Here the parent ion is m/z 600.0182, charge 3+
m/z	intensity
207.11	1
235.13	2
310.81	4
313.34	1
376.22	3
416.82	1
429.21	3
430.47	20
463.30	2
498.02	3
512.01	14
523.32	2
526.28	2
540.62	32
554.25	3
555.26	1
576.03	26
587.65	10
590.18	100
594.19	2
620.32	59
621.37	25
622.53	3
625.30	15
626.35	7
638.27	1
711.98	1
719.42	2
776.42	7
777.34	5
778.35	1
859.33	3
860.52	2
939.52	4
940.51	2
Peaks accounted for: y(1) +K(tmt) at 376.22, y(2) +F at 523.32, y(3) +P at 620.32, y(3)(2+) at 310.81, y(4) +V at 719.42, y(5) +G at 776.42, y(6) +Y at 939.52, y(8)(2+) +PH at 587.65, b(2) +(tmt)-AQ at 429.21, b(3) +P at 526.28, b(4) +V at 625.30, b(6) +PH at 859.33, b(6)(2+) at 430.47, b(7)(2+) +Y at 512.01, b(8)(2+) +G at 540.62, b(9)(2+) +V at 590.18, prec-18(3+) at 594.19, y(3) iso1 at 621.37, b(4) iso1 at 626.35, y(5) iso1 at 777.34, b(6) iso1 at 860.52, y(6) iso1 at 940.51
Top hit: (tmt)-AQPVPHYGVPFK(tmt)
Confidence in the match: secure
Modifications: a TMT 6/10/11-plex tag on the N-terminus and a TMT 6/10/11-plex tag on K12; Monoisotopic mass: 1797.0343 Da; Mass error: -0.9 ppm; Explained intensity: 87%; Bonds covered: 9 of 11; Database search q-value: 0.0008; Source protein: Targeting protein for Xklp2 (TPX2, Q9ULW0); Residues: 513-524; Taxon: Homo sapiens; Measured neutral mass: 1797.033 Da; Order not shown by the fragments: A1-Q2, P5-H6

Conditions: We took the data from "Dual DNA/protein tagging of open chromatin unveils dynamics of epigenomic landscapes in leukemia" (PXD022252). The analysed material came from Homo sapiens. Experimental condition: material: nuclear lysate; extract: streptavidin enrichment of biotin-tagged chromatin proteins. Protease used: trypsin. Mass spectrometer LTQ Orbitrap, fragmentation CID. Expect fragment mass errors of up to 0.5 m/z.